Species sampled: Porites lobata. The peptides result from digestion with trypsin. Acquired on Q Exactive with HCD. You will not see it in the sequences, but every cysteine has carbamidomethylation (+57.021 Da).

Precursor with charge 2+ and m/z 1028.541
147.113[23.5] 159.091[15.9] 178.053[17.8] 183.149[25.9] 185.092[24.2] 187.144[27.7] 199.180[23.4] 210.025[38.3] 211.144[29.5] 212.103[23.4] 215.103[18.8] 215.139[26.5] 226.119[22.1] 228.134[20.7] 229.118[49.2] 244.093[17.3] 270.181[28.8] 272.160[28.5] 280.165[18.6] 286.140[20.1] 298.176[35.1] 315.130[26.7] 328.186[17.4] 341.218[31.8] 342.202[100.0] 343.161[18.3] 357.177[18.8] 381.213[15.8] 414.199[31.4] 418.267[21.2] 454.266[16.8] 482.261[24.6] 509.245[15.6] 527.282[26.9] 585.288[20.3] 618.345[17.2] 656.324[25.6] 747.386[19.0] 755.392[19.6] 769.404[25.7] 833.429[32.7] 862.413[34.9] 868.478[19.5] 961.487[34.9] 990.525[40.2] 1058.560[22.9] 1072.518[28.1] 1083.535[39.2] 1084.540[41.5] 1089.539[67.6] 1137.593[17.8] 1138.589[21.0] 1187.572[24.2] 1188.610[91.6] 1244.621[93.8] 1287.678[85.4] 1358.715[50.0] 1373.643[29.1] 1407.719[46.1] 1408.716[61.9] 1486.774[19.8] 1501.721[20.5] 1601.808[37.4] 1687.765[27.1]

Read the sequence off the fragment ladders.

For precursor m/z 1028.541 and charge 2+: neutral mass 2055.067 Da.

Beginning at water plus a proton (19.018), read the y ions from the C-terminus:
y1 147.113: +128.095 = K
y(n) 418.267: +271.154 = an unresolved gap
y(n) 618.345: +200.078 = perhaps A + E (order unknown)
y(n) 747.386: +129.041 = E
y(n) 862.413: +115.027 = D
y(n) 961.487: +99.074 = V
y(n) 1089.539: +128.052 = Q
y(n) 1188.610: +99.071 = V
y(n) 1287.678: +99.068 = V
y(n) 1358.715: +71.037 = A
y(n) 1486.774: +128.059 = Q
y(n) 1601.808: +115.034 = D
MH+ - last y ion: 454.27 = an unresolved gap

Here is the b series, read from the N-terminus and starting from a proton (1.007):
b2 229.118: +228.111 = perhaps D + L/I, or E + V, or M + P (order unknown)
b3 342.202: +113.084 = L/I
b(n) 769.404: +427.202 = an unresolved gap
b(n) 868.478: +99.074 = V

The complement of y 1601.808 lies 113.07 from b 342.202: L/I

Together the steps give [gap 228.111]LLDQAVVQVDE[gap 200.078][gap 271.154]K, with each open stretch written as its mass. I and L are not distinguished.

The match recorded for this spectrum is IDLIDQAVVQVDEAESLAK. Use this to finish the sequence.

ID accounts for the 228.111 gap (calc. 228.111).
AE accounts for the 200.078 gap (calc. 200.080).
SLA accounts for the 271.154 gap (calc. 271.153).
The whole peptide comes to 2055.074 Da, against 2055.067 measured.

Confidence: confident, 99%
Interpreted peaks: 342.202 (b(3)+); 1188.610 (y(11)+); 1287.678 (y(12)+); 1089.539 (y(10)+); 1358.715 (y(13)+); 229.118 (b(2)+); 1601.808 (y(15)+); 862.413 (y(8)+); 961.487 (y(9)+); 414.199 (internal DQAV); 270.181 (internal AVV); 272.160 (internal SLA); 1072.518 (y(10)-NH3+); 315.130 (internal DQA); 769.404 (b(7)+); 147.113 (y(1)+); 418.267 (y(4)+); 1486.774 (y(14)+); 868.478 (b(8)+); 747.386 (y(7)+); 357.177 (internal IDQ); 343.161 (internal QVD); 618.345 (y(6)+)